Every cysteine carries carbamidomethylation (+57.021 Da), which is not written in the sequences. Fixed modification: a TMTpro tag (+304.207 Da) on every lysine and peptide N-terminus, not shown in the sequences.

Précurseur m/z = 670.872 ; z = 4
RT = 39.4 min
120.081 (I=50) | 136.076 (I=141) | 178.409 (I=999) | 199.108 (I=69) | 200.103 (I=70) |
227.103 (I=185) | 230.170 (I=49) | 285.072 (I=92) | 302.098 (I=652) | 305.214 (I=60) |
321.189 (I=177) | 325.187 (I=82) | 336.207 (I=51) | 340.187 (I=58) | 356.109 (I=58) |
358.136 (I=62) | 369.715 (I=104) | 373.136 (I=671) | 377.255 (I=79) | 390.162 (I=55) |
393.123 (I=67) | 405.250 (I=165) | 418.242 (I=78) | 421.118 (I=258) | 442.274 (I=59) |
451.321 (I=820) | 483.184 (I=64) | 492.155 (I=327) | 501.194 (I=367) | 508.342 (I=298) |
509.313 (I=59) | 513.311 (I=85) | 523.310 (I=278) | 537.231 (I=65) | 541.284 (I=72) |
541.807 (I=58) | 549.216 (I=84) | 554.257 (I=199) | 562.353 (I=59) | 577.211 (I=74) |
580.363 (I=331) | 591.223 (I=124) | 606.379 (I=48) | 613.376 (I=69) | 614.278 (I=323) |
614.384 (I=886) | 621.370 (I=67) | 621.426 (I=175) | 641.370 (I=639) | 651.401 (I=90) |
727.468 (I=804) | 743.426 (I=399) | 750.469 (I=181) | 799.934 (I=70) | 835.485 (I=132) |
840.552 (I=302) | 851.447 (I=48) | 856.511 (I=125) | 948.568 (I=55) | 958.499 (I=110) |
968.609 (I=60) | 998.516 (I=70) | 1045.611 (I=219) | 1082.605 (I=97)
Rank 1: HAQPPPIPVQNDPELYEK [0.99]
Mods: only the fixed ones
Matched intensity: 35%
Cleavages seen: 12 of 17
Source protein: SR-related and CTD-associated factor 8 (SCAF8, Q9UPN6)
Taxon: Homo sapiens
Measured neutral mass: 2679.459 Da
Stretches of unproven order: P6-I7, P8-V9, Q10-D12, P13-E14
Fragment annotation:
* 136.076 = imm. Y
* 305.214 = tag ion
* 321.189 = b3++
* 325.187 = internal-PVQ
* 340.187 = internal-PEL
* 358.136 = internal-QND
* 369.715 = b4++
* 405.250 = internal-PPPI
* 418.242 = b5++
* 442.274 = b1
* 451.321 = y1
* 513.311 = b2
* 523.310 = b7++
* 541.807 = y6++
* 554.257 = internal-PVQND
* 562.353 = y2-H2O
* 580.363 = y2
* 613.376 = a3
* 621.370 = b9++
* 641.370 = b3
* 743.426 = y3
* 799.934 = b12++
* 856.511 = y4
* 1045.611 = b7
* 1082.605 = y6

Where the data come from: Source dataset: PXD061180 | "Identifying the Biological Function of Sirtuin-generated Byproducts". The sample is from Homo sapiens. Sample details: strain: HCT116; material: cell lysate; extract: soluble fraction after 48-58 °C heat gradient; multiplexed treatments: water control, O-acetyl-ADP-ribose, ADP-ribose, nicotinamide, NAD, AMP (1 mM each). The digest was prepared with trypsin. Recorded with HCD fragmentation (instrument: Orbitrap Fusion Lumos).